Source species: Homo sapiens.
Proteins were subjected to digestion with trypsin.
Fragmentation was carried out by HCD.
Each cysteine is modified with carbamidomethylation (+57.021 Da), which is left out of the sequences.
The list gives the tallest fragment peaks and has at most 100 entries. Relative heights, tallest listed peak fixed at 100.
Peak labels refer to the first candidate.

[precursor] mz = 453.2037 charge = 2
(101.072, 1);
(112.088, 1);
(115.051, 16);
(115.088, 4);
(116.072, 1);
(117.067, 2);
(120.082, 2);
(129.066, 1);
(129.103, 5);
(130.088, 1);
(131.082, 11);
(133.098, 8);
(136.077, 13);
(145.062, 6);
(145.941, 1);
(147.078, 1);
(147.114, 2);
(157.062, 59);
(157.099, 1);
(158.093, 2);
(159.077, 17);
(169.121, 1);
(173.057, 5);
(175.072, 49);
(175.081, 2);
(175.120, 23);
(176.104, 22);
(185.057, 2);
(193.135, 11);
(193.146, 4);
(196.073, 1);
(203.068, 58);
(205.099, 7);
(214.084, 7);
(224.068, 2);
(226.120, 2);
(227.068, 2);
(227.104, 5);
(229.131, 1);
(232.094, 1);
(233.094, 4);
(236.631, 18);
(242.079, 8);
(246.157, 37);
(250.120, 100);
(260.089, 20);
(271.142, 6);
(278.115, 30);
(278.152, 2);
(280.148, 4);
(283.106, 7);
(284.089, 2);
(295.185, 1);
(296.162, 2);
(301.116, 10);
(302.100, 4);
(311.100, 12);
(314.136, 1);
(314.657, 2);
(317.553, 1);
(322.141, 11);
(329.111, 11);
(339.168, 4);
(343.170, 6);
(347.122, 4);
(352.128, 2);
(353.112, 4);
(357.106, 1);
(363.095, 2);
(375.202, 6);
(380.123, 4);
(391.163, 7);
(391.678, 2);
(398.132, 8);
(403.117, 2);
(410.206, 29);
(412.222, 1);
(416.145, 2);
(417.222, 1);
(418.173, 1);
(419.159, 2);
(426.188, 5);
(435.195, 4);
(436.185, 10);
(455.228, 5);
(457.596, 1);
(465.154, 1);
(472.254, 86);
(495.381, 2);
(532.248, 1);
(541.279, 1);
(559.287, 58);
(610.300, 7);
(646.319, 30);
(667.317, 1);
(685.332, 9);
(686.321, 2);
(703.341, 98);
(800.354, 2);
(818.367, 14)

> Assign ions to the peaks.
175.120 y1 +R; 246.157 y2 +A; 375.202 y3 +E; 472.254 y4 +P; 236.631 y4++; 559.287 y5 +S; 280.148 y5++; 646.319 y6 +S; 703.341 y7 +G; 818.367 y8 +N[Deamidated]; 203.068 b2 +SN[Deamidated]; 260.089 b3 +G; 347.122 b4 +S; 158.093 y1-NH3; 229.131 y2-NH3; 455.228 y4-NH3; 541.279 y5-H2O; 271.142 y5-H2O++; 314.657 y6-H2O++; 685.332 y7-H2O; 686.321 y7-NH3; 343.170 y7-H2O++; 800.354 y8-H2O; 185.057 b2-H2O; 242.079 b3-H2O; 329.111 b4-H2O; 416.145 b5-H2O; 175.072 a2; 232.094 a3; 117.067 GS-CO internal; 145.062 GS internal; 173.057 N[Deamidated]G internal; 227.104 PE internal; 314.136 SPE internal; 112.088 Imm-R-NH3

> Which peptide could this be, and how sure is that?
SN[Deamidated]GSSPEAR
Est. probability: 0.99

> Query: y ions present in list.
y1, y2, y3, y4, y5, y6, y7 and y8.

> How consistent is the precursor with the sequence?
From the calculated m/z, 453.2016, an error of +4.6 ppm follows.